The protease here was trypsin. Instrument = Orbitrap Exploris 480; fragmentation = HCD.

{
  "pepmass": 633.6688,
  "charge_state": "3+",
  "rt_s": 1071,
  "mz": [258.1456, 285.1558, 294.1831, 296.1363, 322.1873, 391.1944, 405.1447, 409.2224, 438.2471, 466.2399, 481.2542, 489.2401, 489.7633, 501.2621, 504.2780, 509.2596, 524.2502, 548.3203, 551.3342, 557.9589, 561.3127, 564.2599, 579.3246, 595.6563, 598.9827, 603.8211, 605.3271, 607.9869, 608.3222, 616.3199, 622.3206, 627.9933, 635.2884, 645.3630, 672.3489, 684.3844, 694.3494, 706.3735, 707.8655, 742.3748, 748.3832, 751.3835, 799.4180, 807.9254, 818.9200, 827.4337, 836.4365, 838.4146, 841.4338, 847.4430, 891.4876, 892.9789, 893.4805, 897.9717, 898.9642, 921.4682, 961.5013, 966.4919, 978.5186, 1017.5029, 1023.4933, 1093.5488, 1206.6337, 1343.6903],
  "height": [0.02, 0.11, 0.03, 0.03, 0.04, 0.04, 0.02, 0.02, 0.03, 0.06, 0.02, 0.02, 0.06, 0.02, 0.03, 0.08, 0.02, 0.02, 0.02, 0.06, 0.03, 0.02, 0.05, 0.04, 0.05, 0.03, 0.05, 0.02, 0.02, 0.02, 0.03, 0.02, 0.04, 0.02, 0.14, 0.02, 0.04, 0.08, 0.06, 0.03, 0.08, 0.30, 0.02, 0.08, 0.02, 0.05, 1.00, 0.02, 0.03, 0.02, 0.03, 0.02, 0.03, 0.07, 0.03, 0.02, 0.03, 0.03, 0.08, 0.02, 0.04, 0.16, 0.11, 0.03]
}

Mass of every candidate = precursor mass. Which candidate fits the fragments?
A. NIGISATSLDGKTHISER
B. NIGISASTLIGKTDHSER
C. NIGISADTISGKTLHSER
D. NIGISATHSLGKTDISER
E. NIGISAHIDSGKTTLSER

Answer: E
Counting the matched b and y ions gives 11 for A, 9 for B, 10 for C, 10 for D and 18 for E.

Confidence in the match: 99%
Peak annotations: 391.1944 -> y3, 504.2780 -> y4, 605.3271 -> y5, 706.3735 -> y6, 891.4876 -> y8, 978.5186 -> y9, 489.7633 -> y9²⁺, 1093.5488 -> y10, 1206.6337 -> y11, 603.8211 -> y11²⁺, 1343.6903 -> y12, 672.3489 -> y12²⁺, 707.8655 -> y13²⁺, 751.3835 -> y14²⁺, 807.9254 -> y15²⁺, 836.4365 -> y16²⁺, 557.9589 -> y16³⁺, 892.9789 -> y17²⁺, 595.6563 -> y17³⁺, 285.1558 -> b3, 409.2224 -> y7-NH3²⁺, 961.5013 -> y9-NH3, 481.2542 -> y9-NH3²⁺, 742.3748 -> y14-H2O²⁺, 799.4180 -> y15-NH3²⁺, 827.4337 -> y16-H2O²⁺, 627.9933 -> precursor-NH3³⁺, 258.1456 -> internal-GIS, 296.1363 -> internal-SAH, 322.1873 -> internal-AHI, 893.4805 -> y17²⁺ 13C